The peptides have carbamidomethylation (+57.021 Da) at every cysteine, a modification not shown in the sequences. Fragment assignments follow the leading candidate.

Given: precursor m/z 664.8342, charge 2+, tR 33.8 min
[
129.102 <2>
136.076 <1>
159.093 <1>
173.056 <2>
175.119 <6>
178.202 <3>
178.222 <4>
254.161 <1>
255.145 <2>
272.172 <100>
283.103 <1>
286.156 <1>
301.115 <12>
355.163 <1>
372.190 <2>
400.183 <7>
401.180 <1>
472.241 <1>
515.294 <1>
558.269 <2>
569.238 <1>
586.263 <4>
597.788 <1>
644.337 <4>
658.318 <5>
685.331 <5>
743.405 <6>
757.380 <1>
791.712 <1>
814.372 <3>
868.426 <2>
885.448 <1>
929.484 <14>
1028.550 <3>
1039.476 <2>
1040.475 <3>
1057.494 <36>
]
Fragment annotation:
| m/z | ion |
|---|---|
| 159.09 | W immonium |
| 173.06 | b2 |
| 175.12 | y1 |
| 254.16 | y2-H2O |
| 255.15 | y2-NH3 |
| 272.17 | y2 |
| 283.10 | b3-H2O |
| 286.16 | internal VW |
| 301.12 | b3 |
| 372.19 | a4 |
| 400.18 | b4 |
| 472.24 | internal VEKD |
| 515.29 | y4 |
| 558.27 | a5 |
| 569.24 | b5-NH3 |
| 586.26 | b5 |
| 644.34 | y5 |
| 685.33 | b6 |
| 743.41 | y6 |
| 814.37 | b7 |
| 929.48 | y7 |
| 1028.55 | y8 |
| 1039.48 | b9-H2O |
| 1040.48 | b9-NH3 |
| 1057.49 | b9 |
Call: GDQVWVEKDPR
Estimated probability: 0.99
Alternative assignments: none
Modifications: none
Precursor error: +1.3 ppm
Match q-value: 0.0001
Measured neutral mass: 1327.654 Da

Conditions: Derived from Macaca mulatta. Sample conditions: material: depleted plasma; health: cortical injury of primary motor cortex; time: 14 days after injury (before second infusion). The protein sample was treated with trypsin for digestion. MS/MS on Orbitrap Fusion Lumos, fragmentation by HCD.